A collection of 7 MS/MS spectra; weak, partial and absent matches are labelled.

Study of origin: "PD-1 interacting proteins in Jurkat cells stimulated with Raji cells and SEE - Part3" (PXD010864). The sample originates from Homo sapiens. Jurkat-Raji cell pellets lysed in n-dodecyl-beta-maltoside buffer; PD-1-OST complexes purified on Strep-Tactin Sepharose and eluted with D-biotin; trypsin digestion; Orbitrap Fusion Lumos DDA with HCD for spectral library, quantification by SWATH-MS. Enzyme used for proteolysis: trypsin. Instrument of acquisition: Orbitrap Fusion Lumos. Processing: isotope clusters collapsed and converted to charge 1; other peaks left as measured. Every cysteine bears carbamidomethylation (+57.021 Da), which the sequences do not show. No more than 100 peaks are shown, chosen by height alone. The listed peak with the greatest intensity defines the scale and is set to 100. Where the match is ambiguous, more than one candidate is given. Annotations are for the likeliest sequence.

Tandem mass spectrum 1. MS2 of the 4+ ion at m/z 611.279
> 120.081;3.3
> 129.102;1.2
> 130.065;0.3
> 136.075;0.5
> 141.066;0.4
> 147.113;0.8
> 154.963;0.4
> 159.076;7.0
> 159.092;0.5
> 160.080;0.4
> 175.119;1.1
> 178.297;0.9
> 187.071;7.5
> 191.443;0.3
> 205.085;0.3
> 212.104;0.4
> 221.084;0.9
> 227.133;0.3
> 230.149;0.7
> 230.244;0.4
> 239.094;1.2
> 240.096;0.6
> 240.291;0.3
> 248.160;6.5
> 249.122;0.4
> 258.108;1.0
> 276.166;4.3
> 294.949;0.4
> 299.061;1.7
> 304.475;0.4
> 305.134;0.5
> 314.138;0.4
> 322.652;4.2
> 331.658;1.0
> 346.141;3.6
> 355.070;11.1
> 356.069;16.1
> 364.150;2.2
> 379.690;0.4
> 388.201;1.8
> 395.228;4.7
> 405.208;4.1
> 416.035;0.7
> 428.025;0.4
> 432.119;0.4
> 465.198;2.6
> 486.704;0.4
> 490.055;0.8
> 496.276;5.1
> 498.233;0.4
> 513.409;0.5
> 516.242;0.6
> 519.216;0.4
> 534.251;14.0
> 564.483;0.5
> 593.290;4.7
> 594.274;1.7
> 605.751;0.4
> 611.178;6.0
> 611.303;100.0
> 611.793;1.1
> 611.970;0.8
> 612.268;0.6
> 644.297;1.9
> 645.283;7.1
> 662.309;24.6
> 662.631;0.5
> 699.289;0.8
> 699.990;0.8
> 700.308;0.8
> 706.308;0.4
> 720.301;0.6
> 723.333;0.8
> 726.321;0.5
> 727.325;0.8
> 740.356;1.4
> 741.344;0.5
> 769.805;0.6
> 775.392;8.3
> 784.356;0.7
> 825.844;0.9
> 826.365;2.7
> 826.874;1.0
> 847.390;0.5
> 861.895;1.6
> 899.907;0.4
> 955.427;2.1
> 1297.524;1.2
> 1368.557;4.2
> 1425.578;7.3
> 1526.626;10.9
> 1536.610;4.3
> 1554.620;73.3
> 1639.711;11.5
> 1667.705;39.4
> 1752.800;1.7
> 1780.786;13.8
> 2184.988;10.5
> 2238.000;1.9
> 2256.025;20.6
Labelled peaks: [(175.119, "y1 +R"), (276.166, "y2 +T"), (405.208, "y3 +E"), (534.251, "y4 +E"), (662.309, "y5 +Q"), (331.658, "y5++"), (775.392, "y6 +L"), (388.201, "y6++"), (700.308, "y11++"), (2184.988, "y18"), (2256.025, "y19 +A"), (187.071, "b2 +DA"), (258.108, "b3 +A"), (1297.524, "b12"), (1425.578, "b13 +Q"), (1554.620, "b14 +E"), (1667.705, "b15 +L"), (1780.786, "b16 +L"), (516.242, "y4-H2O"), (644.297, "y5-H2O"), (645.283, "y5-NH3"), (322.652, "y5-H2O++"), (379.690, "y6-NH3++"), (2238.000, "y19-H2O"), (1536.610, "b14-H2O"), (159.076, "a2"), (1526.626, "a14"), (1639.711, "a15"), (1752.800, "a16"), (160.080, "a2 M+1")]
Rank 1: DAASLESQLQDTQELLQEETR with a calcium ion in place of two protons (+37.947 Da); the site is not settled - strong
Source protein: Myosin-10 (MYH10, P35580)
Position in protein: 1309-1329

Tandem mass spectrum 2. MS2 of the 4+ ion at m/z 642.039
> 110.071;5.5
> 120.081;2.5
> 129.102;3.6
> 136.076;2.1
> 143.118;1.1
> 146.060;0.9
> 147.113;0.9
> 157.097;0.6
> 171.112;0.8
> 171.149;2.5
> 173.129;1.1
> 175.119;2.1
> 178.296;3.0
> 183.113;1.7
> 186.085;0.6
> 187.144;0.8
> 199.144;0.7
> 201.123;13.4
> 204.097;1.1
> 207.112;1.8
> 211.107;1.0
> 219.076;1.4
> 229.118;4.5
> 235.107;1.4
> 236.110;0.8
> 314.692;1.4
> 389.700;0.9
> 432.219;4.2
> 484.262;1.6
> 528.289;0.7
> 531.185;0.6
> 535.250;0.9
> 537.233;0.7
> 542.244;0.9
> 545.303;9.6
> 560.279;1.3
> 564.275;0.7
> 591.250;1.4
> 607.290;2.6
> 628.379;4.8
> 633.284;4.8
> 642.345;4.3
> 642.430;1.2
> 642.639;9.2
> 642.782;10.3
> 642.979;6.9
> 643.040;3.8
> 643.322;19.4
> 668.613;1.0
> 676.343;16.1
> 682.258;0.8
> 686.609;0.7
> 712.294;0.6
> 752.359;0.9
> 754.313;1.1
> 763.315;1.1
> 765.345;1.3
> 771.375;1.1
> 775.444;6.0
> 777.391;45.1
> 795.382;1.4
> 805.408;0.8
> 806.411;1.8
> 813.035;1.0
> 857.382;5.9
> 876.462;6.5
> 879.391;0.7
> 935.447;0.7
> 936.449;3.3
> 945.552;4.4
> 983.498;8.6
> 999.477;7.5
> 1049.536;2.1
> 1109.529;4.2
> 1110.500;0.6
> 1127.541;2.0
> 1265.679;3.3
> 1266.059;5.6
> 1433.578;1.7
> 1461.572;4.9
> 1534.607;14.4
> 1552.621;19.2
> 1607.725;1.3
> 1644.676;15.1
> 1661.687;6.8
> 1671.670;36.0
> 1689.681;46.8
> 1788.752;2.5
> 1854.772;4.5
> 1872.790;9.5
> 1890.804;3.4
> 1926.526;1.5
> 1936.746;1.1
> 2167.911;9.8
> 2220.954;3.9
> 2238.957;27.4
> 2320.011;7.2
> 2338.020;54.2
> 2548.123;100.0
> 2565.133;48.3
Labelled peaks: [(175.119, "y1 +R"), (432.219, "y3 +QE"), (545.303, "y4 +L"), (676.343, "y5 +M"), (777.391, "y6 +T"), (876.462, "y7 +V"), (229.118, "b2 +EV"), (712.294, "b13++"), (1552.621, "b14 +E"), (1689.681, "b15 +H"), (1788.752, "b16 +V"), (2320.011, "y20-NH3"), (211.107, "b2-H2O"), (1534.607, "b14-H2O"), (1671.670, "b15-H2O"), (201.123, "a2"), (1661.687, "a15"), (2565.133, "precursor"), (110.071, "immonium H"), (136.076, "immonium Y")]
Rank 1: EVVAGSHELGQDYEHVTMLQER with a calcium ion in place of two protons (+37.947 Da); the site is not settled - weak

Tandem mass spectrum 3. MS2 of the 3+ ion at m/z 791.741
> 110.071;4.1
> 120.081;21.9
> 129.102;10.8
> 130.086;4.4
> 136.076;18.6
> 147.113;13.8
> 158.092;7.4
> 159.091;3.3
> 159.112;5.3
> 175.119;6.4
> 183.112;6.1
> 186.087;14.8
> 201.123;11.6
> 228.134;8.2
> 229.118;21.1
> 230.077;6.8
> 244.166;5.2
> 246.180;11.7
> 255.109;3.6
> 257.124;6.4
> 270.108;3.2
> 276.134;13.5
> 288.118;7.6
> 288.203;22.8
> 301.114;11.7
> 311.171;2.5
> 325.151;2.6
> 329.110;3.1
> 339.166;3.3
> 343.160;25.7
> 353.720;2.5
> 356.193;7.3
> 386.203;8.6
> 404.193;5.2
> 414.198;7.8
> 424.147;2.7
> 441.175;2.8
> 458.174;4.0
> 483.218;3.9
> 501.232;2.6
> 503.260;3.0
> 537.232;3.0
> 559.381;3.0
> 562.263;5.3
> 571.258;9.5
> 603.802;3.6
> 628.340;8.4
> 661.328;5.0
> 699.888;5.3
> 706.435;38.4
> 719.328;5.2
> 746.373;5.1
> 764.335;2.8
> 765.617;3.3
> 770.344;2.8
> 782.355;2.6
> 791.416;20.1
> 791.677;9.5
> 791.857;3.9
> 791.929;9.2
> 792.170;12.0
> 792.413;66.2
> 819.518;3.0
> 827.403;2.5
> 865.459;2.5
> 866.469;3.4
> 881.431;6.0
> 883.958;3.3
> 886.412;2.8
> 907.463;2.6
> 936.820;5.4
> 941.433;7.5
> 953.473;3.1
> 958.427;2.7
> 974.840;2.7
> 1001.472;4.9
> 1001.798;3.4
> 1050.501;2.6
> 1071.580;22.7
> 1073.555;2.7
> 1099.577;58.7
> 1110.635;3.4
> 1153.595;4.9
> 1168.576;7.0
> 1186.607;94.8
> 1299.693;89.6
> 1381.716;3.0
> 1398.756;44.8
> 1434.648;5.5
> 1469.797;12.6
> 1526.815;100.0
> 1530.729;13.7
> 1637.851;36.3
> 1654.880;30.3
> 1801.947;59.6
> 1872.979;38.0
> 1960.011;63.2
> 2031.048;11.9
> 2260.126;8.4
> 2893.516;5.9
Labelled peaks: [(147.113, "y1 +K"), (246.180, "y2 +V"), (559.381, "y5 +SLL"), (1071.580, "y9"), (1186.607, "y10 +S[Formyl]"), (1299.693, "y11 +I"), (1398.756, "y12 +V"), (699.888, "y12++"), (1469.797, "y13 +A"), (1526.815, "y14 +G"), (1654.880, "y15 +Q"), (1801.947, "y16 +F"), (1872.979, "y17 +A"), (1960.011, "y18 +S"), (2031.048, "y19 +A"), (2260.126, "y21 +DN"), (229.118, "b2 +LD"), (343.160, "b3 +N"), (414.198, "b4 +A"), (501.232, "b5 +S"), (719.328, "b7 +AF"), (129.102, "y1-H2O"), (130.086, "y1-NH3"), (1637.851, "y15-NH3"), (325.151, "b3-H2O"), (483.218, "b5-H2O"), (886.412, "b9-H2O"), (958.427, "b10-NH3"), (201.123, "a2"), (386.203, "a4"), (158.092, "NA-CO internal"), (186.087, "NA internal"), (228.134, "GAV internal"), (230.077, "DN internal"), (257.124, "QGA internal"), (276.134, "FQ internal"), (301.114, "DNA internal"), (356.193, "QGAV internal"), (404.193, "AFQG internal"), (110.071, "immonium H"), (120.081, "immonium F"), (136.076, "immonium Y")]
Rank 1: LDNASAFQGAVIS[Formyl]PHYDSLLVK - very weak or LDNASAFQGAVISPHYDS[Formyl]LLVK - very weak

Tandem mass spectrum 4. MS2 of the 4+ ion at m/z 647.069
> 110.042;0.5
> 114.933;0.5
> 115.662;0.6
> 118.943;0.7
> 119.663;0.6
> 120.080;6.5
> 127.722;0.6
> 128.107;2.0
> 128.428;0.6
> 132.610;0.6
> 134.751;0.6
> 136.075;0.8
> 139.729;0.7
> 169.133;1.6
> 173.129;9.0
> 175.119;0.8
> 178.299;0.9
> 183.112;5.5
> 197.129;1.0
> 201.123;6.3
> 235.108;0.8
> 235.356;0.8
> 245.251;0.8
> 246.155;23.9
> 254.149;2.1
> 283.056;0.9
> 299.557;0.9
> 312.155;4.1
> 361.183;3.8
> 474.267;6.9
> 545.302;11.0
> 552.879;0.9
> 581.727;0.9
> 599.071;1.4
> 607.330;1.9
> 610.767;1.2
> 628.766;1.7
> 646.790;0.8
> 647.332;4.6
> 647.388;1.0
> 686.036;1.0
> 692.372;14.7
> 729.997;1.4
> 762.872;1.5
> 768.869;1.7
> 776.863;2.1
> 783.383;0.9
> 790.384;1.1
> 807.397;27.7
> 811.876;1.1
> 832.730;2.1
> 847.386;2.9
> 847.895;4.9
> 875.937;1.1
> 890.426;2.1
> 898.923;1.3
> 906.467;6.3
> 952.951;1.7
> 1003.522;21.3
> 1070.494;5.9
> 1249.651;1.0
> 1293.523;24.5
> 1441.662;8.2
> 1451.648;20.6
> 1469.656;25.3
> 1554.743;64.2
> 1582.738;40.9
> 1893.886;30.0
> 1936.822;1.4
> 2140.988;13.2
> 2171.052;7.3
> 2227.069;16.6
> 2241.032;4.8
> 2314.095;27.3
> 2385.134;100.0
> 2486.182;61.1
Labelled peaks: -
Rank 1: no confident match

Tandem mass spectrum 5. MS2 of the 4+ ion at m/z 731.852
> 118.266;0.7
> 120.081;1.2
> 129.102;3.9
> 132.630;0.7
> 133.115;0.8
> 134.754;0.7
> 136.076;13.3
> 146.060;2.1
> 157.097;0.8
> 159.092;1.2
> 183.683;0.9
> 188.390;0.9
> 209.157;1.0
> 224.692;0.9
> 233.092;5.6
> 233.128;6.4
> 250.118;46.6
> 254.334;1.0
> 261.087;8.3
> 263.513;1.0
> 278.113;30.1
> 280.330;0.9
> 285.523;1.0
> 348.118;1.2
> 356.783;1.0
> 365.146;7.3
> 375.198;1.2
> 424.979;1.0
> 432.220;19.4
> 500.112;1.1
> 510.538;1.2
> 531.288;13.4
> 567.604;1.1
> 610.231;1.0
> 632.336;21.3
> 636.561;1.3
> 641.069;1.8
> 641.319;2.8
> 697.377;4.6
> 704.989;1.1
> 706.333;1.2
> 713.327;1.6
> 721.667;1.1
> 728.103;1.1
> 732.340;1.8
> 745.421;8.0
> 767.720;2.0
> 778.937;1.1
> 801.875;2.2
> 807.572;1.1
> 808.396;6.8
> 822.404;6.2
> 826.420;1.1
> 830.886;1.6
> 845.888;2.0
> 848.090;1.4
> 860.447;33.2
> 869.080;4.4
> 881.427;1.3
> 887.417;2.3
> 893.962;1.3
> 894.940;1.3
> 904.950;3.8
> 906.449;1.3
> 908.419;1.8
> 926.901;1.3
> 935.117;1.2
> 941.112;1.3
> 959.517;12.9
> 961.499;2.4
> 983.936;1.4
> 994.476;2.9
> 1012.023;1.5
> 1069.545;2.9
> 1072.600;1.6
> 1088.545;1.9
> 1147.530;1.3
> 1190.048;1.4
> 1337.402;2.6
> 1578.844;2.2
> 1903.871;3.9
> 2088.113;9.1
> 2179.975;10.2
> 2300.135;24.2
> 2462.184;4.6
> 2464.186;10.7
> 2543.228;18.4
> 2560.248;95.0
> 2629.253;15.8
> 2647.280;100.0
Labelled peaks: [(375.198, "y3 +NNK"), (432.220, "y4 +G"), (531.288, "y5 +V"), (632.336, "y6 +T"), (745.421, "y7 +L"), (860.447, "y8 +D"), (959.517, "y9 +V"), (1072.600, "y10 +I"), (1578.844, "y14"), (904.950, "y16++ +DD"), (961.499, "y17++ +I"), (1012.023, "y18++ +T"), (2300.135, "y20 +YN"), (2560.248, "y22 +PY"), (2647.280, "y23 +S"), (278.113, "b2 +NY"), (365.146, "b3 +S"), (926.901, "b15++"), (2179.975, "b18 +IVD"), (129.102, "y1-H2O"), (2543.228, "y22-NH3"), (2629.253, "y23-H2O"), (261.087, "b2-NH3"), (348.118, "b3-NH3"), (250.118, "a2"), (157.097, "VG internal"), (136.076, "immonium Y")]
Rank 1: NYSPYYNTIDDLKDQIVDLTVGNNK, carrying a sodium ion in place of a proton (+21.982 Da) at an undetermined site - strong
Source protein: Keratin, type I cytoskeletal 9 (KRT9, P35527)
Position in protein: 200-224

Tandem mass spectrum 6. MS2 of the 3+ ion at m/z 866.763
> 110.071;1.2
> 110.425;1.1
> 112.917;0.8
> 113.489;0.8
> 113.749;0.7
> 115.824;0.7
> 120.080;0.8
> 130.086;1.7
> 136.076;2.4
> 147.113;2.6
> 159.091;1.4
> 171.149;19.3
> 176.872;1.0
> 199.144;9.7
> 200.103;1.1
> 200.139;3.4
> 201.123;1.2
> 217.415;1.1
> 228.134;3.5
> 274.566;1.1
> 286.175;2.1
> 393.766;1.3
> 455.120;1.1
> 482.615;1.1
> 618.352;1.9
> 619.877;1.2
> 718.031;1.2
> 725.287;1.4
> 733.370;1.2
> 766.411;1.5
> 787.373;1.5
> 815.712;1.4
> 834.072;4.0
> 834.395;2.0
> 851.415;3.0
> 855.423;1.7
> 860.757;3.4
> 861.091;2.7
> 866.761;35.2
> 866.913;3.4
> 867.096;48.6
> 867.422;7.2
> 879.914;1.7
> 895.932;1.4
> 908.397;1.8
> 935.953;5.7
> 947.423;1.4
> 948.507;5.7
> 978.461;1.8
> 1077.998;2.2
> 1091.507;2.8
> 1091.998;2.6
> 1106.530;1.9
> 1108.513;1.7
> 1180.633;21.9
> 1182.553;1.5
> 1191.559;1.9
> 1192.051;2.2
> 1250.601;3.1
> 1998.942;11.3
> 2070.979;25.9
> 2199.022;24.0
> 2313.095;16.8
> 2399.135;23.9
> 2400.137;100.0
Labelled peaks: [(147.113, "y1 +K"), (618.352, "y6"), (733.370, "y7 +D"), (948.507, "y9 +SK"), (935.953, "y17++"), (2070.979, "y19 +AE"), (2313.095, "y21 +LE"), (2400.137, "y22 +S"), (199.144, "b2 +VV"), (286.175, "b3 +S"), (1106.530, "b10"), (130.086, "y1-NH3"), (200.139, "y2-H2O"), (201.123, "y2-NH3"), (1091.507, "y20-H2O++"), (1191.559, "y22-H2O++"), (1182.553, "b22-NH3++"), (171.149, "a2"), (860.757, "precursor-H2O+++"), (866.761, "precursor+++"), (861.091, "precursor-H2O+++ M+1"), (867.096, "precursor+++ M+1"), (1192.051, "y22-H2O++ M+1")]
Rank 1: VVSLEAELQDISSQESKDEASLAK, carrying a sodium ion in place of a proton (+21.982 Da) at an undetermined site - weak

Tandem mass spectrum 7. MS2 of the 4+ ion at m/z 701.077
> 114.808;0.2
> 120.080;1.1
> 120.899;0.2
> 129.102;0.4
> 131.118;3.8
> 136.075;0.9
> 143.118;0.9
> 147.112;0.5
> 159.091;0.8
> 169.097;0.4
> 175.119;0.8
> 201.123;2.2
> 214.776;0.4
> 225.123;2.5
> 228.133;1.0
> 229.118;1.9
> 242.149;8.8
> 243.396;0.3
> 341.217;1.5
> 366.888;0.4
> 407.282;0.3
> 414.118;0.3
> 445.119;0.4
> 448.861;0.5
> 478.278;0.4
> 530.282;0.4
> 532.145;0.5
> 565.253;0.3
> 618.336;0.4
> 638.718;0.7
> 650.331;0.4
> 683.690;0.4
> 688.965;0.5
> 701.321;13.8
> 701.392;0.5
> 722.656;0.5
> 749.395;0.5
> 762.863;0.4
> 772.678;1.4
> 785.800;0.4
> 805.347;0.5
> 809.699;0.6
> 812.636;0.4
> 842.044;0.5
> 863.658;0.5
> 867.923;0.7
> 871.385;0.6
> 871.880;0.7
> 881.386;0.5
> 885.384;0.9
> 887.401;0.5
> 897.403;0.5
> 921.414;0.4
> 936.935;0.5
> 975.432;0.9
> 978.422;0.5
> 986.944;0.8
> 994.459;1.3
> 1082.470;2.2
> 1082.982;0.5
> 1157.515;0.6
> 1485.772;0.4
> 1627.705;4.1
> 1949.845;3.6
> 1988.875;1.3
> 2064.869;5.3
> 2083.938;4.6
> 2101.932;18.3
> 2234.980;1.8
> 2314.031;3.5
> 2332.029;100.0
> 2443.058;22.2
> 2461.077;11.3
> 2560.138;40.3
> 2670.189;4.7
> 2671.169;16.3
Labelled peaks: [(175.119, "y1 +R"), (478.278, "y4 +GVF"), (881.386, "y16++"), (1949.845, "y18 +TS"), (975.432, "y18++"), (2064.869, "y19 +D"), (1082.470, "y20++ +V"), (2234.980, "y21 +A"), (2332.029, "y22 +P"), (2461.077, "y23 +E"), (2560.138, "y24 +V"), (242.149, "b2 +LQ"), (341.217, "b3 +V"), (2314.031, "y22-H2O"), (1157.515, "y22-H2O++"), (2443.058, "y23-H2O"), (2670.189, "y25-H2O"), (2671.169, "y25-NH3"), (225.123, "b2-NH3"), (169.097, "PA internal"), (201.123, "VE-CO internal"), (228.133, "QV internal"), (229.118, "VE internal"), (120.080, "immonium F"), (136.075, "immonium Y")]
Rank 1: LQVEPAVDTSGVQCYGPGIEGQGVFR with a calcium ion in place of two protons (+37.947 Da) (unlocalised) - weak